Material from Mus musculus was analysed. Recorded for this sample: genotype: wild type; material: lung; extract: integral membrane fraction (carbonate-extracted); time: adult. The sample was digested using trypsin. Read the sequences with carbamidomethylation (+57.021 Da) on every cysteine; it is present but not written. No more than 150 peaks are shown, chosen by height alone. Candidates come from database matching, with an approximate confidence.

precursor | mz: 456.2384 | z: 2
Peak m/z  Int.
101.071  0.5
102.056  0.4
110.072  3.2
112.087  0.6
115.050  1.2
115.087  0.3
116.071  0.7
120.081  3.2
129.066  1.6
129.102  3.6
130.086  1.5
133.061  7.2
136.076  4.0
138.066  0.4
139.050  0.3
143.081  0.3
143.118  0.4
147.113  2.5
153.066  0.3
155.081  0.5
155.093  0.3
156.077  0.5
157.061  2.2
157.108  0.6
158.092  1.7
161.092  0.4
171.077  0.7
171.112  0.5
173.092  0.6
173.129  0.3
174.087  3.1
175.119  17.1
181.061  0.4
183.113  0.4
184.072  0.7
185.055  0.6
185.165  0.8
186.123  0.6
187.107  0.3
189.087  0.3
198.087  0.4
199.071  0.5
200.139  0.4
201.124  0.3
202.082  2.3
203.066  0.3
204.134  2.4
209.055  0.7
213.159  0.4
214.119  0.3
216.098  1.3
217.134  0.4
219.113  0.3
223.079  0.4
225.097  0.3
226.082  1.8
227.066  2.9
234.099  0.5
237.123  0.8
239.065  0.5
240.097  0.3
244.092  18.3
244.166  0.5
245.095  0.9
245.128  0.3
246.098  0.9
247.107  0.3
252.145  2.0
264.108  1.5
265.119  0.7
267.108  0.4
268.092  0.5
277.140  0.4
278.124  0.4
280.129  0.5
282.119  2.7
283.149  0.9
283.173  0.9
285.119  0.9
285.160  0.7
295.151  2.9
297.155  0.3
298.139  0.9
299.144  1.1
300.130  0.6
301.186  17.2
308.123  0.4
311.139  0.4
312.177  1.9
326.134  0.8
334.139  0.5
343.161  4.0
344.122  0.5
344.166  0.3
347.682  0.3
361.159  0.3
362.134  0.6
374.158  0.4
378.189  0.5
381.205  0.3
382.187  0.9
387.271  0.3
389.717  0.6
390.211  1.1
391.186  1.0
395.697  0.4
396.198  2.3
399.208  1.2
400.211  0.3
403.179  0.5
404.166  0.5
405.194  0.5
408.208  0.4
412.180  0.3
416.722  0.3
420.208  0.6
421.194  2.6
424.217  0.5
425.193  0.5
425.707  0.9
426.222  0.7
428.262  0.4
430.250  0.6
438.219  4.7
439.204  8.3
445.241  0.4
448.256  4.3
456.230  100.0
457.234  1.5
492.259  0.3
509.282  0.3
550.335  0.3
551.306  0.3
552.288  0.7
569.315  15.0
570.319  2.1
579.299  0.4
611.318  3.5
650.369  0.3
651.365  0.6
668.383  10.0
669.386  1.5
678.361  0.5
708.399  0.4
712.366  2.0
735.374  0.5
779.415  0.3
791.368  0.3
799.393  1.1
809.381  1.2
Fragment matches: 175.119 -> y1; 312.177 -> y2; 569.315 -> y5; 285.160 -> y5++; 668.383 -> y6; 157.061 -> b1; 244.092 -> b2; 343.161 -> b3; 157.108 -> y1-H2O; 158.092 -> y1-NH3; 295.151 -> y2-NH3; 551.306 -> y5-H2O; 552.288 -> y5-NH3; 650.369 -> y6-H2O; 226.082 -> b2-H2O; 227.066 -> b2-NH3; 326.134 -> b3-NH3; 412.180 -> b4-H2O; 129.066 -> a1; 216.098 -> a2; 143.118 -> int(GL-CO); 171.112 -> int(GL); 187.107 -> int(SV); 101.071 -> immonium Q; 110.072 -> immonium H; 112.087 -> immonium R-NH3; 245.095 -> b2 isotope; 344.166 -> b3 isotope; 570.319 -> y5 isotope; 669.386 -> y6 isotope
First choice: (fo)-QSVSGLHR
How sure: moderate, 80%
Other possibilities: QS(fo)VSGLHR (very low, 10%)
Localization is not certain.
Protein match: Leucine-rich repeat-containing protein 47 (Lrrc47, Q505F5); Protein positions: 429-436; Neutral mass: 910.462 Da